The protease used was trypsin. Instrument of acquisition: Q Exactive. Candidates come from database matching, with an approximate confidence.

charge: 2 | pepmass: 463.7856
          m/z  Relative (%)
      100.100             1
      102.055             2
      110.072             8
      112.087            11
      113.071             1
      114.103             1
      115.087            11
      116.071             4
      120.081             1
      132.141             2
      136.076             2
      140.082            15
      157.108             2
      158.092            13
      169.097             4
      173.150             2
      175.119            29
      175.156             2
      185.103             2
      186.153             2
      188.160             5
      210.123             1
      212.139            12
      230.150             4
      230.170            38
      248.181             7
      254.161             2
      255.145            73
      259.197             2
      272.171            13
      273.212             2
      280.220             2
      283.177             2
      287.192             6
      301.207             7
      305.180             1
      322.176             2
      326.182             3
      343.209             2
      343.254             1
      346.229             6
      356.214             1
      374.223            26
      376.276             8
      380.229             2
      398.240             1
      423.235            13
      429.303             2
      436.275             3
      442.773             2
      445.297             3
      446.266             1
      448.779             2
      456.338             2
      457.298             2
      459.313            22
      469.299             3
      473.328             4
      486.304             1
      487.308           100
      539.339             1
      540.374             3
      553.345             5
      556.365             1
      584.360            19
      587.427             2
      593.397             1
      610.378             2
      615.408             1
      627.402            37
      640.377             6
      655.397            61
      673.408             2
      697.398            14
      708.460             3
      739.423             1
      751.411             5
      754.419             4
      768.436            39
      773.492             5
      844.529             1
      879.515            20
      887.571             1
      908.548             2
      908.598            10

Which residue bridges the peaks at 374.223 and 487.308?
Gap 113.085: leucine or isoleucine (L/I), residue mass 113.084.

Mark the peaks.
175.119  y1
272.171  y2
343.209  y3
553.345  y5
640.377  y6
287.192  b1
374.223  b2
487.308  b3
584.360  b4
655.397  b5
157.108  y1-H2O
158.092  y1-NH3
254.161  y2-H2O
255.145  y2-NH3
326.182  y3-NH3
423.235  y4-NH3
356.214  b2-H2O
469.299  b3-H2O
259.197  a1
346.229  a2
459.313  a3
556.365  a4
627.402  a5
169.097  internal-PA
112.087  Imm-R-NH3
230.170  intact tag

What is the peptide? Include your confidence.
[TMT6plex]-GSLPAPR - 0.90 / [TMT6plex]-GSIPAPR - 0.10
Mass alone cannot separate the I and L versions.

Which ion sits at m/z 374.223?
m/z 374.223 = b2; the first 2 residues (GS), charge 1+.

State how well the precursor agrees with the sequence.
Calculated m/z: 463.7847; error: +2.0 ppm.

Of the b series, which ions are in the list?
b1, b2, b3, b4 and b5.